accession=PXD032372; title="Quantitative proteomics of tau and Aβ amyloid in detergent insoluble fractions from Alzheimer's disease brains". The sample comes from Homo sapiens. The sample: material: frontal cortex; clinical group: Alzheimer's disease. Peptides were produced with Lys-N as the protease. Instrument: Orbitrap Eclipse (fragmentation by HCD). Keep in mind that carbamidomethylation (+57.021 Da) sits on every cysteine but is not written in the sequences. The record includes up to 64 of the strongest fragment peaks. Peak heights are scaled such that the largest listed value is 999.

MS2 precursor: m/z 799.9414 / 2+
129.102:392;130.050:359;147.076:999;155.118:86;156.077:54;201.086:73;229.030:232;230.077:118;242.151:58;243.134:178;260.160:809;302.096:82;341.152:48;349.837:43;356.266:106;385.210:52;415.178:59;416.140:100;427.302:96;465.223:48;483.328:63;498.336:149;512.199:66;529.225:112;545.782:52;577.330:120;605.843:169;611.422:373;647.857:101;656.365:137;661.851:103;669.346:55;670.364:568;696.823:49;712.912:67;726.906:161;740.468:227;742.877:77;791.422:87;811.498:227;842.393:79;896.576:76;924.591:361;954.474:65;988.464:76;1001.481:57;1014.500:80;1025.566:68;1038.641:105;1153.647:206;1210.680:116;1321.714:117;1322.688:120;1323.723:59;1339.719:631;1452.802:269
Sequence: KKVAAIEALNDGELQ 99%
Modified residues: none
Formula: C69H119N19O24
Monoisotopic mass: 1597.8675 Da
Precursor mass error: +0.4 ppm
Bonds covered: 12 of 14
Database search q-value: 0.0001
Neutral mass: 1597.868 Da
Fragment assignments: y_1-NH3 at 130.050, y_1 at 147.076, internal-EA at 201.086, internal-ND at 230.077, y_2-H2O at 242.151, y_2-NH3 at 243.134, y_2 at 260.160, internal-DGE at 302.096, b_3 at 356.266, internal-AAIE at 385.210, internal-NDGE at 416.140, b_4 at 427.302, b_5 at 498.336, b_11++ at 577.330, b_12++ at 605.843, b_6 at 611.422, b_13-NH3++ at 661.851, b_13++ at 670.364, b_14++ at 726.906, b_7 at 740.468, p-NH3++ at 791.422, b_8 at 811.498, y_8-NH3 at 842.393, b_9 at 924.591, y_9 at 988.464, b_10 at 1038.641, b_11 at 1153.647, b_12 at 1210.680, b_13-H2O at 1321.714, b_13-NH3 at 1322.688, b_13 at 1339.719, b_14 at 1452.802